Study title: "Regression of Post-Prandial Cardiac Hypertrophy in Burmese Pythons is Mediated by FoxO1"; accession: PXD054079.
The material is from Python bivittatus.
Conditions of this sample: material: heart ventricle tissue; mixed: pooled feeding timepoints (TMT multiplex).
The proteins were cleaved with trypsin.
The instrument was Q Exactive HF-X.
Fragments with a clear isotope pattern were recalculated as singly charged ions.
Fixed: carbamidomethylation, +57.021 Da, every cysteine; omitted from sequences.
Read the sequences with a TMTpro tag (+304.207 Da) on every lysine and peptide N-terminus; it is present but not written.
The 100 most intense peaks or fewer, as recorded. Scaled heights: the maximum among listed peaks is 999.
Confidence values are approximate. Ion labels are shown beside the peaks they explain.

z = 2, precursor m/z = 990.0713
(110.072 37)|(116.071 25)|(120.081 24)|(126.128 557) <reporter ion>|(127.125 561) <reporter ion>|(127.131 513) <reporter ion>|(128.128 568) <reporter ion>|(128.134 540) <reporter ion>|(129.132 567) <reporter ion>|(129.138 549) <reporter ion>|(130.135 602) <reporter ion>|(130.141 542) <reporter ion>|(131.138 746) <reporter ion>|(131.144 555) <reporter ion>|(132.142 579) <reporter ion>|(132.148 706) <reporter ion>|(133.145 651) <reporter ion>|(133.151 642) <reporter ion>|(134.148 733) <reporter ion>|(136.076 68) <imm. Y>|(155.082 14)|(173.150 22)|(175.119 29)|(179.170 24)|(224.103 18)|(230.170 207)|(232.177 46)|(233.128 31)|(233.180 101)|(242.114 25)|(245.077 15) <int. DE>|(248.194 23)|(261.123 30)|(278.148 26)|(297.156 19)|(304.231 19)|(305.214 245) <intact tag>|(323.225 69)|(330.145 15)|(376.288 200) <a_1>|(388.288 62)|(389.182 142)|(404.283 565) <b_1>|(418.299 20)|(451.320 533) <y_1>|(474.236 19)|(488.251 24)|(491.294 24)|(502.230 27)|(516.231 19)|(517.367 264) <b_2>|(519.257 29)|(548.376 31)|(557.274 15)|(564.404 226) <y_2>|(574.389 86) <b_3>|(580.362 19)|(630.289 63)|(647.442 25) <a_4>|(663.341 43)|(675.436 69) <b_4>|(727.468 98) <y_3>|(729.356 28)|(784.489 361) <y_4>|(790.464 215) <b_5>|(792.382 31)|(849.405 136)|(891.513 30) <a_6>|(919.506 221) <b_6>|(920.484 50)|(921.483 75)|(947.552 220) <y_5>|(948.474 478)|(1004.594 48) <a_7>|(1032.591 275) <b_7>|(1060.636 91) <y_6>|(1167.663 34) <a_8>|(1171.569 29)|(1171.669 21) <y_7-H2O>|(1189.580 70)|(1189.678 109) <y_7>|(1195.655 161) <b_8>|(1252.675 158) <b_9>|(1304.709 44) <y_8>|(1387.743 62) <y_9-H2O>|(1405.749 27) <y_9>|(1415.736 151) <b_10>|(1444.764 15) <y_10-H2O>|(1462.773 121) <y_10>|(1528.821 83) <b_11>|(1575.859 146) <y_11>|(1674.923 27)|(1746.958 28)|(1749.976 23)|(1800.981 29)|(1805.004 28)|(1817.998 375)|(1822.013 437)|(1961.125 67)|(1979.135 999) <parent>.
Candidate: VLGTDELYGYLK
Probability: 99%
Share of listed intensity explained: 83% | Bonds covered: 11 of 11 | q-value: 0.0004 | Source protein: non-specific serine/threonine protein kinase (CSNK2A2, A0A9F2WGC1) | Position in protein: 232-243 | Species: Python bivittatus